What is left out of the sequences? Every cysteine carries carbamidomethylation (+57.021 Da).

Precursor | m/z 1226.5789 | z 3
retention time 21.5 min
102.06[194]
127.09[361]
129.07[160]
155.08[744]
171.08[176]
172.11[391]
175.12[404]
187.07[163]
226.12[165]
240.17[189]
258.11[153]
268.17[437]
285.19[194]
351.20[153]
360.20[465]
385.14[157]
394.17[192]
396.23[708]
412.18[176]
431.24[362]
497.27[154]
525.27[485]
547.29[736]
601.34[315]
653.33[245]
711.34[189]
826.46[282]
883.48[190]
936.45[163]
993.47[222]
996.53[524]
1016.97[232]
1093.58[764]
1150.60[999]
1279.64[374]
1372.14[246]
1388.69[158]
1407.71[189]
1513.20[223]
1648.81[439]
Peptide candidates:
1. AGEPGLQGPAGPP[Oxidation]GEKGEPGDDGPSGAEGPP[Oxidation]GPQGLAGQR, 30%
2. other, 70%
Ion assignments:
102.06[194] "imm. E"
127.09[361] "int PG-CO"
129.07[160] "b2"
155.08[744] "int PG"
171.08[176] "int P[Oxidation]G"
172.11[391] "?"
175.12[404] "y1"
187.07[163] "int GE"
226.12[165] "int PQ"
240.17[189] "?"
258.11[153] "b3"
268.17[437] "int PGL"
285.19[194] "?"
351.20[153] "?"
360.20[465] "y3"
385.14[157] "int PGDD"
394.17[192] "b5-H2O"
396.23[708] "int PGLQ"
412.18[176] "b5"
431.24[362] "y4"
497.27[154] "a6"
525.27[485] "b6"
547.29[736] "y11++"
601.34[315] "y6"
653.33[245] "b7"
711.34[189] "?"
826.46[282] "y8"
883.48[190] "y9"
936.45[163] "?"
993.47[222] "?"
996.53[524] "y10"
1016.97[232] "y22++"
1093.58[764] "y11"
1150.60[999] "y12"
1279.64[374] "y13"
1372.14[246] "y29++"
1388.69[158] "?"
1407.71[189] "y15"
1513.20[223] "y33++"
1648.81[439] "y18"

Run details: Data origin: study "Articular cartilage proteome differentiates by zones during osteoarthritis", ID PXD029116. Source species: Homo sapiens. Sample details: material: articular cartilage; extract: middle zone. Digestion of the proteins employed trypsin. Note that the instrument was Q Exactive.